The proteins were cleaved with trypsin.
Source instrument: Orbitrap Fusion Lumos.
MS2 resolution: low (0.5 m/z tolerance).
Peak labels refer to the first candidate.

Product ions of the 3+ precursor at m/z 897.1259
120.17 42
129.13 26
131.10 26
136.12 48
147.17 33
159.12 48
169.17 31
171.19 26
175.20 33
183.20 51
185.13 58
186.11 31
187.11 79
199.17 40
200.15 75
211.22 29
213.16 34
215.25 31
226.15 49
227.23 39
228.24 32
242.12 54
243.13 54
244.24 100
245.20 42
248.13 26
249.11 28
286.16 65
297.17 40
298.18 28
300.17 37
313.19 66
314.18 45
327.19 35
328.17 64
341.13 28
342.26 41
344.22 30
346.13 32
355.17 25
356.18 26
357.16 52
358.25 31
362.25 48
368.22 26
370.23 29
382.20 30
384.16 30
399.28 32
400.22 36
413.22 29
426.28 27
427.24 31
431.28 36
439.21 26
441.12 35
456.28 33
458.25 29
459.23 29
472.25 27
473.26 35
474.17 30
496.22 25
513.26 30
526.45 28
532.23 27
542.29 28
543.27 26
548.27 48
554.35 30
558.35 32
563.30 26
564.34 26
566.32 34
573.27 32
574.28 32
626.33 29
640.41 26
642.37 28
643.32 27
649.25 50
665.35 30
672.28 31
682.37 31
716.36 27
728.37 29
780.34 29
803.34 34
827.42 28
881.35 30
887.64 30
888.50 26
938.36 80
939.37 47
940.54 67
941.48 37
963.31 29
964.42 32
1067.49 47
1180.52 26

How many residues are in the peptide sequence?
28 residues long.

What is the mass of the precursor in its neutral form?
The neutral mass is 2688.356 Da, from (m/z − 1.00728) × 3.

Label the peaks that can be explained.
| m/z | ion |
|---|---|
| 129.13 | y1-H2O |
| 147.17 | y1 |
| 159.12 | a2 |
| 187.11 | b2 |
| 248.13 | y2 |
| 286.16 | b3 |
| 344.22 | y4-H2O |
| 362.25 | y4 |
| 399.28 | b4 |
| 496.22 | b5-H2O |
| 548.27 | y6 |
| 640.41 | y13(2+) |
| 649.25 | y7 |
| 716.36 | a7 |
| 780.34 | y8 |
| 827.42 | b8-H2O |
| 881.35 | y9 |
| 938.36 | y10 |
| 939.37 | y10 iso1 |
| 1067.49 | y11 |
| 1180.52 | y12 |

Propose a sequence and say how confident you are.
  SVVIDETTPAIGAGVVIEGTMTGEGGTK [confident, 99%]

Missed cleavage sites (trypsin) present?
There are none.

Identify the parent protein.
Putative tail sheath protein (SPN3US_0256, G5DEZ9), residues 152 to 179.

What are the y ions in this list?
y1, y2, y4, y6, y7, y8, y9, y10, y11, y12 and y13.

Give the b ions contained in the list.
b2, b3 and b4.